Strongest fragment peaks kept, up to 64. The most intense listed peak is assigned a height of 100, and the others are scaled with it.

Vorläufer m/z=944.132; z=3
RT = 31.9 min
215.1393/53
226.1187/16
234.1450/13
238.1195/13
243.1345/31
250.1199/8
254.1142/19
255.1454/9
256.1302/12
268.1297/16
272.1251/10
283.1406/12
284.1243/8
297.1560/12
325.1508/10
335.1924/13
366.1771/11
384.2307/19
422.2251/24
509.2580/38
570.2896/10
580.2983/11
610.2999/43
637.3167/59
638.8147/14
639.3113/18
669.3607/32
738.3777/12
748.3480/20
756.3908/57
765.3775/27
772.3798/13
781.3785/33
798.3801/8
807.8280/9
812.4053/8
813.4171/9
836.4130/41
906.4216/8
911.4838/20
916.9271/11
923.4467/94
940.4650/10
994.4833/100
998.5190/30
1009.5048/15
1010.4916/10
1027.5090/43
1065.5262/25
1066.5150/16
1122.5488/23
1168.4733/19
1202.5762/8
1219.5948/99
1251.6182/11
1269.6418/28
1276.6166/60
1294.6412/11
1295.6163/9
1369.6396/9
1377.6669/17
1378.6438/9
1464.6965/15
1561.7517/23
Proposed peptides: {"LEPSAKGEVSPSSPSTGPGAASAQGASSTSK": "high"}
Chemical formula: C116H192N34O48 | Theoretical neutral mass: 2829.3628 Da | Intensity explained: 76% | Neutral mass: 2829.374 Da | Order not fixed by the main ion series: L1-E2, P3-S4, A5-V9, P11-S13, S30-K31
Fragment assignments:
215.14: a(2)
226.12: internal-PGA
234.15: y(2)
238.12: internal-PSA-H2O
243.13: b(2)
254.11: internal-SPS-H2O
256.13: internal-PSA
272.13: internal-SPS
283.14: internal-GPGA
297.16: internal-PGAA
335.19: y(3)
422.23: y(4)
509.26: y(5)
570.29: internal-PSAKGE
580.30: y(6)
610.30: y(14) 2+
637.32: y(7)
638.81: y(15) 2+
639.31: y(15) 2+ M+1
748.35: y(8)-NH3
765.38: y(8)
772.38: y(18)-H2O 2+
781.38: y(18) 2+
836.41: y(9)
906.42: y(10)-NH3
911.48: b(9)
916.93: y(21) 2+
923.45: y(10)
994.48: y(11)
998.52: b(10)
1065.53: y(12)
1122.55: y(13)
1202.58: y(27) 2+
1219.59: y(14)
1251.62: b(13)-H2O
1269.64: b(13)
1276.62: y(15)
1294.64: y(29) 2+
1377.67: y(16)
1464.70: y(17)
1561.75: y(18)

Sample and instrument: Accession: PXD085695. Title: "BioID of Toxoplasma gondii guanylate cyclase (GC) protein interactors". The biological material was derived from Toxoplasma gondii RH. Sample details: strain: RH; material: tachyzoites (purified from human foreskin fibroblasts); treatment: biotin 160 µM; time: 18 h; medium: D10 medium on human foreskin fibroblasts; extract: streptavidin pull-down of biotinylated proteins, on-bead trypsin digest. Digested with trypsin. For these measurements the instrument was Q Exactive.